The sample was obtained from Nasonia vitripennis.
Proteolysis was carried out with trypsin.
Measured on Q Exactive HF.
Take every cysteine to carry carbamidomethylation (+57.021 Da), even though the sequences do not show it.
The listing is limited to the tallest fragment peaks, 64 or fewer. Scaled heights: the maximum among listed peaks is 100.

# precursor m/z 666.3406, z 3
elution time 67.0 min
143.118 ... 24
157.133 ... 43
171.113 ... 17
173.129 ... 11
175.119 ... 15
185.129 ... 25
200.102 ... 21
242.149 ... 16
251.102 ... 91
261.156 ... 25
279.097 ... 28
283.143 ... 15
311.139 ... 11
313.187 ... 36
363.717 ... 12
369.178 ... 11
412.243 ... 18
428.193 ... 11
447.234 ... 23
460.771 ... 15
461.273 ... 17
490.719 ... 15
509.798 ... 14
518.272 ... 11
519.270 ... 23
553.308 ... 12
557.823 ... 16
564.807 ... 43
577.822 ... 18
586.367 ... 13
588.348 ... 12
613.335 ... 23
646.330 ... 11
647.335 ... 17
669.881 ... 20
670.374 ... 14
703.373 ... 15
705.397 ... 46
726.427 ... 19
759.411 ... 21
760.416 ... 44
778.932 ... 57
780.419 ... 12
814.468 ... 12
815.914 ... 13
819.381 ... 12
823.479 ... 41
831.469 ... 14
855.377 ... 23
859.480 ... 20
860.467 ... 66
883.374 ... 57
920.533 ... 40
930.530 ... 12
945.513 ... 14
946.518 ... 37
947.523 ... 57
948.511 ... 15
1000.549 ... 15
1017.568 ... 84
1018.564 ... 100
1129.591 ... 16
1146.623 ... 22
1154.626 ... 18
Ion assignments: 175.12 [y1 +R]; 726.43 [y6]; 363.72 [y6(2+)]; 823.48 [y7 +P]; 412.24 [y7(2+)]; 920.53 [y8 +P]; 460.77 [y8(2+)]; 557.82 [y10(2+) +PP]; 883.37 [b7]; 490.72 [b8(2+) +P]; 1000.55 [y9-NH3]; 819.38 [b7-CH4SO]; 855.38 [a7]; 461.27 [y8(2+) M+1]
Candidate peptides:
1. M(ox)FGRDPYPPPPPPPFLR, 90%
Formula: C96H137N23O22S
Mass error: -1.5 ppm
Matched intensity: 19%
Backbone bonds with an ion: 6 of 16
Likely interfering peptide: ALQASVLQAWGGK, 2+, precursor 664.87. Ions: 185.13 [b2]; 261.16 [y3]; 313.19 [b3]; 447.23 [y4]; 518.27 [y5]; 646.33 [y6]; 759.41 [y7]; 945.51 [y9]